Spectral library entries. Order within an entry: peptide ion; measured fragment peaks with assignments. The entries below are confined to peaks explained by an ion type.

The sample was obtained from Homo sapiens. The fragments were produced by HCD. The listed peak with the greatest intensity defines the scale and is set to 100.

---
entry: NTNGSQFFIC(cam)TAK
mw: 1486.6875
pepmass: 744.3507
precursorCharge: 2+
mass: [120.081, 130.086, 147.113, 172.072, 188.103, 198.087, 199.070, 216.098, 218.150, 319.196, 370.135, 479.228, 592.312, 739.380, 886.452, 1014.503, 1158.561, 1272.611]
height: [11, 7, 23, 6, 55, 12, 11, 82, 9, 33, 6, 95, 53, 71, 100, 42, 58, 64]
assignment: ["imm. F", "y1-17", "y1", "int. NG", "a2", "b2-18", "b2-17", "b2", "y2", "y3", "b4-17", "y4", "y5", "y6", "y7", "y8", "y10", "y11"]
Reliability: high